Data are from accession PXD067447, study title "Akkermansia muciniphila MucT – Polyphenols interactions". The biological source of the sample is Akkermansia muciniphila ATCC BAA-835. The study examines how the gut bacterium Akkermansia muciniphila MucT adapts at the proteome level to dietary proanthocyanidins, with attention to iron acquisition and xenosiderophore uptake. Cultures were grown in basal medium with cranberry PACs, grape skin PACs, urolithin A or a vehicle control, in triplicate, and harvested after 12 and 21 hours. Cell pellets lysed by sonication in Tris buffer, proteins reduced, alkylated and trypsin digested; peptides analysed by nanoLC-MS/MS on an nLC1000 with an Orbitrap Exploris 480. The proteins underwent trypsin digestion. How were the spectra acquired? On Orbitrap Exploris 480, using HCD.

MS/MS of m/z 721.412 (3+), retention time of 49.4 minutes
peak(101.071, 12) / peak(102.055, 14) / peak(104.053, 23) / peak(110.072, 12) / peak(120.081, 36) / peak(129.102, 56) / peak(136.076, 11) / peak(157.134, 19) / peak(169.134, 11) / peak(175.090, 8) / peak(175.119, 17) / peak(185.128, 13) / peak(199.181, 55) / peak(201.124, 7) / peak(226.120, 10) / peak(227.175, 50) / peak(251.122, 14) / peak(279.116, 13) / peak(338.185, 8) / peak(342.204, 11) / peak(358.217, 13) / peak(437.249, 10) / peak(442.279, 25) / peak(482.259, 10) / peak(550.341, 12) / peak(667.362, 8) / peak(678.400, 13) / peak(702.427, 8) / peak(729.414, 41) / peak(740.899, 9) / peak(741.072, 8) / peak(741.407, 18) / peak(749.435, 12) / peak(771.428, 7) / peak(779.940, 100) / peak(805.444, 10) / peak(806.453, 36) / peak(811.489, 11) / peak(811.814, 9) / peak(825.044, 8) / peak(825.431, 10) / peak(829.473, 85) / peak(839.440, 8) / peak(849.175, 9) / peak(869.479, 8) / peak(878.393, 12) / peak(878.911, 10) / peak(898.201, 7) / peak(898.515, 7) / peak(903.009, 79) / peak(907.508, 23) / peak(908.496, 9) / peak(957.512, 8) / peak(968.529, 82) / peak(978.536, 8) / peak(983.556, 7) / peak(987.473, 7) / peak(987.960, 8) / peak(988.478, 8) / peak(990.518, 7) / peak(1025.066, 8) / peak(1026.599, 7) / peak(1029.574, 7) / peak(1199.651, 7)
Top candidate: LLMFVTGVTNIRDVLPFAR, probability 0.90
Molecular formula: C100H164N26O25S
Bonds covered: 8 of 18
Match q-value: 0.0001
Taxon: Akkermansia muciniphila
Order not shown by the fragments: G7-D13, V14-A18
Interpreted peaks: 175.12 = y1 | 702.43 = y6 | 729.41 = y13^2 | 779.94 = y14^2 | 829.47 = y15^2 | 903.01 = y16^2 | 968.53 = y17^2 | 1025.07 = y18^2 | 227.18 = b2 | 358.22 = b3 | 771.43 = b14-18^2 | 199.18 = a2 | 201.12 = internal VT | 251.12 = internal MF-28 | 279.12 = internal MF | 104.05 = imm. M | 120.08 = imm. F
Likely co-fragmented peptide: AIDTLKLEGDEATGAQIVYR/3 at m/z 721.72, with 185.13 = b2 | 338.19 = y2 | 437.25 = y3 | 749.44 = y6 | 806.45 = y7 | 978.54 = y9